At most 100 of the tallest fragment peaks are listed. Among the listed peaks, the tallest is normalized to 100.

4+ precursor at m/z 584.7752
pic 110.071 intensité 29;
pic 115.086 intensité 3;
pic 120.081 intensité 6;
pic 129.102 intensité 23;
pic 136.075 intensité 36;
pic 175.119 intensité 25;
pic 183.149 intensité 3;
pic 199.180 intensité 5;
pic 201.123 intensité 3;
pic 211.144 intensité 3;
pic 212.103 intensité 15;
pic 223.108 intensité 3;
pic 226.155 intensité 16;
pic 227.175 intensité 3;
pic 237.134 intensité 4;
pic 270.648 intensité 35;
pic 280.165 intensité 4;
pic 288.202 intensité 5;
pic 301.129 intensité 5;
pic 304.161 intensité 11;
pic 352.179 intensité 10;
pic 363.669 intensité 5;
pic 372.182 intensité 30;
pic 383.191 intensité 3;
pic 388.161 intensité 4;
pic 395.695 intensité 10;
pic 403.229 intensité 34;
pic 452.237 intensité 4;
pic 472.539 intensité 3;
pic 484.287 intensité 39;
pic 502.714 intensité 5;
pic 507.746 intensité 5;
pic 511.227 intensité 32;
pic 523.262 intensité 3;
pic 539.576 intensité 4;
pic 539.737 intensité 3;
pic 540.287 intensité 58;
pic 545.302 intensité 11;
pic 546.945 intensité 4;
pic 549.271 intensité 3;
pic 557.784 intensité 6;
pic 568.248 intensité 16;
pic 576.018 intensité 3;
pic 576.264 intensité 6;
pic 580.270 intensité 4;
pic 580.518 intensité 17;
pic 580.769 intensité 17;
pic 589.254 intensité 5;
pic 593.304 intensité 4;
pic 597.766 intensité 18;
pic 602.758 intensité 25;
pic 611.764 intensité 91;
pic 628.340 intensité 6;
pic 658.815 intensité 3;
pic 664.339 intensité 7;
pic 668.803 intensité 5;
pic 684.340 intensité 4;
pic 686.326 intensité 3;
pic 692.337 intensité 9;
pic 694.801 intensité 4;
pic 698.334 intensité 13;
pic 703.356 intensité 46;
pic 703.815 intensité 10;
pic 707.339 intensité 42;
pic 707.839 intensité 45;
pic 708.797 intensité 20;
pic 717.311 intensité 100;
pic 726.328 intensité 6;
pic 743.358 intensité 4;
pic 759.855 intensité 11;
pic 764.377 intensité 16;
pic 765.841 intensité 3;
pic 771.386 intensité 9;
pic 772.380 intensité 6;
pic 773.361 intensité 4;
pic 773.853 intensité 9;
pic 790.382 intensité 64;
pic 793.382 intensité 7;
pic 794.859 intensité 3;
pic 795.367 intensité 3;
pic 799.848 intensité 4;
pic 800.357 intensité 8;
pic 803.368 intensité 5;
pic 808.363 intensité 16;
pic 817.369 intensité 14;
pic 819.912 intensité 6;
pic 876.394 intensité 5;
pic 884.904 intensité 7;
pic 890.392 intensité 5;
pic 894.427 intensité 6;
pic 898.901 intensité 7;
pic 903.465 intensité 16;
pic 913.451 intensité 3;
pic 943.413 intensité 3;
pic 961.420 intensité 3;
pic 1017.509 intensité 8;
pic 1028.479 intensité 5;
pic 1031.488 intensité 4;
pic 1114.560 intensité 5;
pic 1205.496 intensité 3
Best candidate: W(diox)RRPDYDGGSPNLSYHVER
Probability correct: 0.85
Elemental formula: C101H146N32O33 | Mass error: -0.6 ppm | Intensity explained: 66% | Cleavages seen: 13 of 18 | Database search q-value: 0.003 | Protein match: Titin (TTN, Q8WZ42) | Stretches of unproven order: W1-D5, Y6-D7
Fragment ions: y1 (175.119), y2 (304.161), y3 (403.229), y4 (540.287), y4^2 (270.648), y5 (703.356), y5^2 (352.179), y6 (790.382), y6^2 (395.695), y7 (903.465), y7^2 (452.237), y8 (1017.509), y9 (1114.560), y9^2 (557.784), b5 (743.358), b5^2 (372.182), b7^2 (511.227), b8^2 (539.737), b9^2 (568.248), b10^2 (611.764), b12^2 (717.311), b13^2 (773.853), b14^2 (817.369), b15^2 (898.901), y4-NH3 (523.262), y5-NH3 (686.326), y6-NH3 (773.361), y9-NH3^2 (549.271), b5-NH3 (726.328), b5-NH3^2 (363.669), b7-NH3^2 (502.714), b10-NH3 (1205.496), b10-H2O^2 (602.758), b12-NH3^2 (708.797), b14-H2O^2 (808.363), b15-NH3^2 (890.392), precursor-H2O^4 (580.270), precursor-NH3^4 (580.518), int. LS (201.123), int. PN (212.103), int. HV (237.134), int. YH (301.129), int. SYH (388.161), imm(H) (110.071), imm(Y) (136.075), precursor-NH3^4 isotope (580.769)

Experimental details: The sample comes from Homo sapiens. The sample: material: right atrium biopsy; clinical group: mitral valve regurgitation; fraction: 2. Proteolysis: trypsin. Tandem mass spectra were obtained on Q Exactive by means of HCD fragmentation.